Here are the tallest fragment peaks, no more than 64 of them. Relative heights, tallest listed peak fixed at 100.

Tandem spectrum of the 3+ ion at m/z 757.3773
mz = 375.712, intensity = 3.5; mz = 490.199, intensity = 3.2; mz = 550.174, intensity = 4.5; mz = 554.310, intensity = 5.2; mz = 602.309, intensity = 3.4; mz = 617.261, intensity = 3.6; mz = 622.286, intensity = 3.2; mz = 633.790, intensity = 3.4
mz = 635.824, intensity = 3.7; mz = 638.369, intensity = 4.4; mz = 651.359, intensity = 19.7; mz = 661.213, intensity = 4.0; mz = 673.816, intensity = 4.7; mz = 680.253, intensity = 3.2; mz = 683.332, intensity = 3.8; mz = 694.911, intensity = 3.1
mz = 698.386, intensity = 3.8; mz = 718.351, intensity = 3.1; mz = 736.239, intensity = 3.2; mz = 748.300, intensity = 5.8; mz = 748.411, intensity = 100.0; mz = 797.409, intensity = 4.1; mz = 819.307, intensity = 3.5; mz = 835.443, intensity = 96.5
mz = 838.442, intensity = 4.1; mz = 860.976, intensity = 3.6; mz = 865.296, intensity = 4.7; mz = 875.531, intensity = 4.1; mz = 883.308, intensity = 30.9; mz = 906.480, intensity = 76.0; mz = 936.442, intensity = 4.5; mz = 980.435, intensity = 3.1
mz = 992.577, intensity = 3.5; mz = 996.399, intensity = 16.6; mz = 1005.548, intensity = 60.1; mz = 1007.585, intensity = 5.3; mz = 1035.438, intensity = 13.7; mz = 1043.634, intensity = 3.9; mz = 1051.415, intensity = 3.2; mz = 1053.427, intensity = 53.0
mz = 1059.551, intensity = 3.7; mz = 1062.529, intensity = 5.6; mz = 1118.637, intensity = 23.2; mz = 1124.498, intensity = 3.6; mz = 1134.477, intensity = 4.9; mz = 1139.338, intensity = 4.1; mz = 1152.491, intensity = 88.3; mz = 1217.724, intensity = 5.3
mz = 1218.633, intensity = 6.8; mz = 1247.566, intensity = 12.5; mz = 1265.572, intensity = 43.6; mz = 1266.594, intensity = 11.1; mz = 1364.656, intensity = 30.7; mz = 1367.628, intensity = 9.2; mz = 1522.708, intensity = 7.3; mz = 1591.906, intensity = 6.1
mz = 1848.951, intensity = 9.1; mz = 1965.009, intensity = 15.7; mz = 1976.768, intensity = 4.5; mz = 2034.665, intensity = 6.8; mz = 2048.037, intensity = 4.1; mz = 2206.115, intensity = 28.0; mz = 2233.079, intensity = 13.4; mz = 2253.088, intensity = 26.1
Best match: M[Oxidation]GTDEEGFIGVLVASPPEHLR
Conf.: 99%
Modified residues: oxidation on M1
Elemental formula: C99H156N26O33S
Explained intensity: 75%
Cleavages seen: 14 of 20
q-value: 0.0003
Measured neutral mass: 2269.110 Da
Stretches of unproven order: M1-T3, D4-E5, E18-R21
Marked peaks:
ion	m/z
y6	748.411
y7	835.443
b11	1152.491
y8	906.480
y9	1005.548
b10	1053.427
b12	1265.572
b8	883.308
b13	1364.656
y10	1118.637
y5	651.359
b9	996.399
y18	1965.009
b12-H2O	1247.566
b15	1522.708
y15	1591.906
y4	554.310
b11-H2O	1134.477
b8-H2O	865.296
b5	550.174
y19-H2O	2048.037
b6-H2O	661.213
a11	1124.498
y16²⁺	860.976
b7	736.239

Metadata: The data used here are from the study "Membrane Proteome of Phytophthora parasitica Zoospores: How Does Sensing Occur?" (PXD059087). Derived from Phytophthora nicotianae. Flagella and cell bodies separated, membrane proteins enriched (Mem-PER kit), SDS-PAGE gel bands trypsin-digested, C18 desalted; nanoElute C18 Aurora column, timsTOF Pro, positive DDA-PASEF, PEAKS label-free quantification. Recorded for this sample: material: zoospore cell body membrane fraction; time: zoospore stage; medium: V8 liquid medium, then 2% water agar for 7 days, zoospores released in water; extract: membrane-enriched (Mem-PER), SDS-PAGE gel band in-gel tryptic digest. Digestion enzyme: trypsin. The peptides were measured on timsTOF Pro.